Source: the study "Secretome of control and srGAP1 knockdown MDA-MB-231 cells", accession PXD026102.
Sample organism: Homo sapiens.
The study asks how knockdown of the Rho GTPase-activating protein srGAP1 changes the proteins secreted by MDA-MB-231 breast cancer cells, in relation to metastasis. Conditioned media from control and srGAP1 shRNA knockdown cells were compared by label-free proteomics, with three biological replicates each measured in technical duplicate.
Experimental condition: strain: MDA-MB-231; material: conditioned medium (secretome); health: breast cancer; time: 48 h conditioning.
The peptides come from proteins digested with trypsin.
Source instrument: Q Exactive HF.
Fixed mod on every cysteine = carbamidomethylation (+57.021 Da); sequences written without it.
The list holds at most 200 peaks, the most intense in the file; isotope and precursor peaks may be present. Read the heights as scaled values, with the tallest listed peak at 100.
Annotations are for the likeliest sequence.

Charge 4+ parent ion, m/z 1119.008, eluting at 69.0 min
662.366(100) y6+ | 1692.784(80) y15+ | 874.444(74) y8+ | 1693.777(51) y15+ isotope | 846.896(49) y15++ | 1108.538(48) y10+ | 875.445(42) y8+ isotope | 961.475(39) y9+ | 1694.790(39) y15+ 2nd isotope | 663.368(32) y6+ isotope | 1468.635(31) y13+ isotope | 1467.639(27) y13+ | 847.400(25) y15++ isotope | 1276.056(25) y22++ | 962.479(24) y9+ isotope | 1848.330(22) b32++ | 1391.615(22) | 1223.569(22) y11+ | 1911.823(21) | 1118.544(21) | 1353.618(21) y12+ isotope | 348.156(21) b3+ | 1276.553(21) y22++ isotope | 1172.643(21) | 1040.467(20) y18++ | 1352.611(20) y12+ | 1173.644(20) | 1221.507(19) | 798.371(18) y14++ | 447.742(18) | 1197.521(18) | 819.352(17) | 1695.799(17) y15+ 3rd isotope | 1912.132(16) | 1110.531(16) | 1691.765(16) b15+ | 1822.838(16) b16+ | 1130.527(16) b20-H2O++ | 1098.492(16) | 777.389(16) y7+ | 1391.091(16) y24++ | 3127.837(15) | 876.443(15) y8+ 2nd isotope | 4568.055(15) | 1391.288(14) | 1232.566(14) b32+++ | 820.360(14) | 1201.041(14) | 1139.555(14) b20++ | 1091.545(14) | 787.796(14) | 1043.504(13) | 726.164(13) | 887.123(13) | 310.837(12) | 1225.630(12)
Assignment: FAESTEISELSHNFVMVNLEDEEEPKDEDFSPDGGYIPR with an M+1 precursor (prob. 70%); FAESTEISELSHN(deam)FVMVNLEDEEEPKDEDFSPDGGYIPR (prob. 10%)
Observed mass: 4472.003 Da (M+1 peak)